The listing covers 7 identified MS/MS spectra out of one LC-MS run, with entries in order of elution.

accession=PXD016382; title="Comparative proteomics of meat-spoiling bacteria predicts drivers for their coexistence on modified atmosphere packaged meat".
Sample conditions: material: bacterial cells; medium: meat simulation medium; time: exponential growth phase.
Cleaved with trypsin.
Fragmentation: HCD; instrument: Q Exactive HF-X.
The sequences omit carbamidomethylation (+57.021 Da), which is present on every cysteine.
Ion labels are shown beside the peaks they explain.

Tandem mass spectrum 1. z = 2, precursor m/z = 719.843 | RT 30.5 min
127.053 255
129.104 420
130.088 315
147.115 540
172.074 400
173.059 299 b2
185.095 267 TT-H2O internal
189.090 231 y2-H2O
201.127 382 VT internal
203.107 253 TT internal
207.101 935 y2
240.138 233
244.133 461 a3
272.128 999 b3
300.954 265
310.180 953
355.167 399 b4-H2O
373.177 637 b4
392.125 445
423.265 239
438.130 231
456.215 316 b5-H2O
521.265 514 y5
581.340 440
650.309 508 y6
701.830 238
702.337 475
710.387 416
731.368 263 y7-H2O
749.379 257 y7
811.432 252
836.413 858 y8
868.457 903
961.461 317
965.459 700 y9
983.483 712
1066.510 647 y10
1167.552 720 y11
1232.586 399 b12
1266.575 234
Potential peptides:
1. DGVTTESVEKGETS (confidence 0.99)

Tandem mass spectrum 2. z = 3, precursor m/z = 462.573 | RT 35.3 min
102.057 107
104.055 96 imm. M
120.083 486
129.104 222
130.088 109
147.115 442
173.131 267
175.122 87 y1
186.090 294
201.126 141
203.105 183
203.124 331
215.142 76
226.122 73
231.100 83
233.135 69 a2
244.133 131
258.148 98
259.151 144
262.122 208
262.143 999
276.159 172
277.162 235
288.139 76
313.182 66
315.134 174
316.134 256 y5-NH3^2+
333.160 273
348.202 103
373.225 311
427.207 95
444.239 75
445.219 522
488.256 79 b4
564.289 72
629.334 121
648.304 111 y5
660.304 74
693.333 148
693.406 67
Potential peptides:
1. M[Oxidation]ILNHLTDEQR (confidence 0.90)

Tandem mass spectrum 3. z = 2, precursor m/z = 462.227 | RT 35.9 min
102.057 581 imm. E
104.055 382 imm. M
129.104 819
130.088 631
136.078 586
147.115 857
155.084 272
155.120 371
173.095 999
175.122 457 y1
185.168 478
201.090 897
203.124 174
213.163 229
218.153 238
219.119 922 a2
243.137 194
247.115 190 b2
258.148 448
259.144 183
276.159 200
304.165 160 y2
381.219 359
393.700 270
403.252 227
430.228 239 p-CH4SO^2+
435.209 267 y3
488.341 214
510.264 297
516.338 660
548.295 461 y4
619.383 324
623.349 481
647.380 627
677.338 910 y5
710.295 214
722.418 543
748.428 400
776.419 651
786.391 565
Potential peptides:
1. M[Oxidation]VELMER (confidence 0.99)

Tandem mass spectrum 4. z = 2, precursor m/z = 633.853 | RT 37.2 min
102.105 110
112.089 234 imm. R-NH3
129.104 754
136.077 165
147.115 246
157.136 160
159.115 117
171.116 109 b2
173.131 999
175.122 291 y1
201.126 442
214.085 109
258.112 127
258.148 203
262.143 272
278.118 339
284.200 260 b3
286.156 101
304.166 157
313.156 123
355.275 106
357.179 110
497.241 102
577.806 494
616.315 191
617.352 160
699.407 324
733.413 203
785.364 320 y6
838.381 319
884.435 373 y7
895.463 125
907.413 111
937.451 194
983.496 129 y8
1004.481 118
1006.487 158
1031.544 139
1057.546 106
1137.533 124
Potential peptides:
1. LGLVVTDEQHR (confidence 0.99)

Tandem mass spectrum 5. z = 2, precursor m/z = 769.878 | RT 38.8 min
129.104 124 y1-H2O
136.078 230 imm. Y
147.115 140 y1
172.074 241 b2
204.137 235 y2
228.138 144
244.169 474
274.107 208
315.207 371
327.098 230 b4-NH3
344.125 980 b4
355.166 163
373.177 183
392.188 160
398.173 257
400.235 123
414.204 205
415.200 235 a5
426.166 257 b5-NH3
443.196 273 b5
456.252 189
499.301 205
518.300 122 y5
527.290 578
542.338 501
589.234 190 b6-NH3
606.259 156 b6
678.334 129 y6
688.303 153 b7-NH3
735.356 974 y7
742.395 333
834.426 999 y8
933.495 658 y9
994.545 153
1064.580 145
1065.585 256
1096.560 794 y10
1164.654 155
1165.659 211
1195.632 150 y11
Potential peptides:
1. NGGDVYVVGCTNVGK (confidence 0.99)

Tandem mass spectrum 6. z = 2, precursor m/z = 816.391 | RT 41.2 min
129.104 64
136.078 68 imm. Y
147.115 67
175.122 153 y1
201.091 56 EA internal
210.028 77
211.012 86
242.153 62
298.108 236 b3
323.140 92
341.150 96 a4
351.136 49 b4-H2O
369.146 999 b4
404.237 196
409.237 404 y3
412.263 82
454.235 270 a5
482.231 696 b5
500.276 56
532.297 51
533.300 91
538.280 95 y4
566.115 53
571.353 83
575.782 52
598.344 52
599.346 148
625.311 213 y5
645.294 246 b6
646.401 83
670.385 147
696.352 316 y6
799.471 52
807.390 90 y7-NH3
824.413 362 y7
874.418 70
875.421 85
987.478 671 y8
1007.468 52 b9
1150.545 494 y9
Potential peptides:
1. [Gln->pyro-Glu]-QGEALYYQASEPHR (confidence 0.99)

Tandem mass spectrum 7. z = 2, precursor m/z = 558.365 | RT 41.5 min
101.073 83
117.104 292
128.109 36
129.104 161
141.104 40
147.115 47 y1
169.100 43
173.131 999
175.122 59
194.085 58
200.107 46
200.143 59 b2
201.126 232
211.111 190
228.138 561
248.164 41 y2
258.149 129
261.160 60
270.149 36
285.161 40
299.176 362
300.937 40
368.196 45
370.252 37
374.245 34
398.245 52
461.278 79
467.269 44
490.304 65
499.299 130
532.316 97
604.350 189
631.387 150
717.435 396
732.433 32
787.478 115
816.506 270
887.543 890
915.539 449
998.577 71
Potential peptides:
1. KAIESIILTK (confidence 0.90)